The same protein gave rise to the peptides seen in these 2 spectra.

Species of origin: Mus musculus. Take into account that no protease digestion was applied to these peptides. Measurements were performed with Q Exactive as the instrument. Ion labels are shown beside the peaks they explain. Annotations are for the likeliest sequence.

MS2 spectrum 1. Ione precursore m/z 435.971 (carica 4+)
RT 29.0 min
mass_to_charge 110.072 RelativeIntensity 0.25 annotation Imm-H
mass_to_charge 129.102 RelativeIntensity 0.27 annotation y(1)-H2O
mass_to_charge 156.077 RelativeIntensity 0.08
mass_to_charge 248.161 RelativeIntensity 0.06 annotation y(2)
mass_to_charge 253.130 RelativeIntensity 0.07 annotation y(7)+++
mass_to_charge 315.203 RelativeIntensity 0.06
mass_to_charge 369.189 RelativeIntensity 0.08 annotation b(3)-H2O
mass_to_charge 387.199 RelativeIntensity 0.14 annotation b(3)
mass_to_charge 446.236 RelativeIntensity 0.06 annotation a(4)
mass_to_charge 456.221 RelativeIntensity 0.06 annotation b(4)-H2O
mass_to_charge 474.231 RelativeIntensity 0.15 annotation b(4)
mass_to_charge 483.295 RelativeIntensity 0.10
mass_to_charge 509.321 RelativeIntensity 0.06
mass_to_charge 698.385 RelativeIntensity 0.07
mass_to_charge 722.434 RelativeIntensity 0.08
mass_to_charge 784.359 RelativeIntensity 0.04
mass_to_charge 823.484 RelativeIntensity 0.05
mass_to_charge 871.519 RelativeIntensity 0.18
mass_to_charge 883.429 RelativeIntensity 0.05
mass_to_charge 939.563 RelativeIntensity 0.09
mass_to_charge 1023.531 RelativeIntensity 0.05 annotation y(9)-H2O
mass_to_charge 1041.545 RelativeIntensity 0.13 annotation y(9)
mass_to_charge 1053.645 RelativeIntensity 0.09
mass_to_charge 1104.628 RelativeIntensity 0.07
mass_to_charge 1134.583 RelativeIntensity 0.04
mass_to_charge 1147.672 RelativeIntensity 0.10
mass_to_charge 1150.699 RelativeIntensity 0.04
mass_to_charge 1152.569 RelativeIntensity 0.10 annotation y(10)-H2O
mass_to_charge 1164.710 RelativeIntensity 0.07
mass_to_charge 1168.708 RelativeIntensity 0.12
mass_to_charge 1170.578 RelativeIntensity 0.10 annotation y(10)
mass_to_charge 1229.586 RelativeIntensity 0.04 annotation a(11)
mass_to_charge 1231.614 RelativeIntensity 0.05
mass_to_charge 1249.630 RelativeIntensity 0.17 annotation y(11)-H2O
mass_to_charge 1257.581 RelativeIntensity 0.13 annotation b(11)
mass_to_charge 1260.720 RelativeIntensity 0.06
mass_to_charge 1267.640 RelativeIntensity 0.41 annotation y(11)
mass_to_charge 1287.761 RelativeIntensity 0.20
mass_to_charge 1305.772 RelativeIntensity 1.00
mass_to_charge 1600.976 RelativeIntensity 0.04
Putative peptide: RETSPEQRGSEVHTK
Estimated confidence: 99%
Could also be: none

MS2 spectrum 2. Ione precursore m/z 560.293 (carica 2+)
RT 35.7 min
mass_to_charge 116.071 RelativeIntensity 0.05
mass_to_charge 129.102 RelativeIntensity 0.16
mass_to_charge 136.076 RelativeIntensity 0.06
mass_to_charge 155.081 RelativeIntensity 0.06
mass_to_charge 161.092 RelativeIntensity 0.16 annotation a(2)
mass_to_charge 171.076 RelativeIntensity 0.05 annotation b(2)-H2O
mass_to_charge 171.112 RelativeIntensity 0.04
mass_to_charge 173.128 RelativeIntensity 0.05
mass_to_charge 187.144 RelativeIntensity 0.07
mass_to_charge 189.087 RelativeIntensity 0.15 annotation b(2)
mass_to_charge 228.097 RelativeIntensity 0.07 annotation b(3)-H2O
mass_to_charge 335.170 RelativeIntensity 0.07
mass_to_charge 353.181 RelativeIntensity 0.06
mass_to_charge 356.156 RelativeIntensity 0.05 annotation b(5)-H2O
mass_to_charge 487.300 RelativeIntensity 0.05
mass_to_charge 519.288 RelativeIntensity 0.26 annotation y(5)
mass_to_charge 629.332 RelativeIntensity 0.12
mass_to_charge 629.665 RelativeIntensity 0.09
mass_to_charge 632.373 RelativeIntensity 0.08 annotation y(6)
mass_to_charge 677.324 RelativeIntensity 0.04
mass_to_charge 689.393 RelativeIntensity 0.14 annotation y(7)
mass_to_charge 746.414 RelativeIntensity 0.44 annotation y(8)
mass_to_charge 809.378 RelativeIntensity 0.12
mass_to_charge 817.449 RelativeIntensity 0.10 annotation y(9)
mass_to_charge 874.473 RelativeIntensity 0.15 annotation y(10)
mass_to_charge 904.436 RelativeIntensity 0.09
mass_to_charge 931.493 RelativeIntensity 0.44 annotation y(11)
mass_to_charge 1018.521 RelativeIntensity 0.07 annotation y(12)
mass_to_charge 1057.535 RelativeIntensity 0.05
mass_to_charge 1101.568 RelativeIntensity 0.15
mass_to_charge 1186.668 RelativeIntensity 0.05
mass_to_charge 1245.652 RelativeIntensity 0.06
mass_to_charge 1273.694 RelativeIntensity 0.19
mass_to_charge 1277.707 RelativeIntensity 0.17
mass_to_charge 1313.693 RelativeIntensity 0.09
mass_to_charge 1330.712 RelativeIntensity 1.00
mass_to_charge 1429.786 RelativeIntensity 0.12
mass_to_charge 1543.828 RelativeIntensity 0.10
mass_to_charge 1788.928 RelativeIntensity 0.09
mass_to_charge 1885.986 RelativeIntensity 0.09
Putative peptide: TSGGAGGLGSLRS
Estimated confidence: 99%
Could also be: none

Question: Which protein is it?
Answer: Desmin (Des, P31001).

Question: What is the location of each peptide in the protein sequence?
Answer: TSGGAGGLGSLRS (59-71), RETSPEQRGSEVHTK (428-442).

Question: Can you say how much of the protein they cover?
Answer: The coverage comes to 28 of 469 residues, or 6%.